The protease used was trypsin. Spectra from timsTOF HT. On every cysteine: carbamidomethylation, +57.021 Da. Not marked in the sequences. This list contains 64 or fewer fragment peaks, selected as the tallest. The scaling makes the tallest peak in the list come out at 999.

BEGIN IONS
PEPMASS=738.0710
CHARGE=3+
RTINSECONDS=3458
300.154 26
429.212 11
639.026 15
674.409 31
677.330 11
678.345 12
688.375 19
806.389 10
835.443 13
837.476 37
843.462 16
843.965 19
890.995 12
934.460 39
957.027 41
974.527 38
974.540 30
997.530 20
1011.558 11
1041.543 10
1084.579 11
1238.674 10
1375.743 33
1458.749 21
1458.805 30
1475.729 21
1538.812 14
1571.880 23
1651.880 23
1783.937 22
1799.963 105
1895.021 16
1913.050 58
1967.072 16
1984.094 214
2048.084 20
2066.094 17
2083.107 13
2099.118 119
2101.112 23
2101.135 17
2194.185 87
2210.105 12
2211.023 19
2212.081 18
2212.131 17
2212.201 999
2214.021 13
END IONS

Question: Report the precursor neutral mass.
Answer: Result 2211.191 Da; calc: (m/z − 1.00728) × 3.

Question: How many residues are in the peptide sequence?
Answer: Residues: 19.

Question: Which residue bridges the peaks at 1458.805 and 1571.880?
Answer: Gap of 113.075 observed, consistent with residue mass 113.084 for leucine or isoleucine (L/I).

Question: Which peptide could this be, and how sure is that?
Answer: IDAINNLKDLQHYLLEATK
Confidence: 0.99
Not ruled out: none in contention

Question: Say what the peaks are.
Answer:
300.154  b3
674.409  y6
688.375  b12²⁺
837.476  y7
843.462  y14²⁺
843.965  y14²⁺+i
957.027  y16²⁺
974.527  y8
997.530  b9
1041.543  y18-NH3²⁺
1084.579  y9-H2O
1238.674  b11
1375.743  b12
1458.805  y12
1538.812  b13
1571.880  y13
1651.880  b14
1799.963  y15
1895.021  y16-H2O
1913.050  y16
1967.072  y17-NH3
1984.094  y17
2048.084  b18-H2O
2066.094  b18
2099.118  y18
2212.201  precursor

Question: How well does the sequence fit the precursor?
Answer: Error in ppm: +0.6 (calculated m/z 738.0706).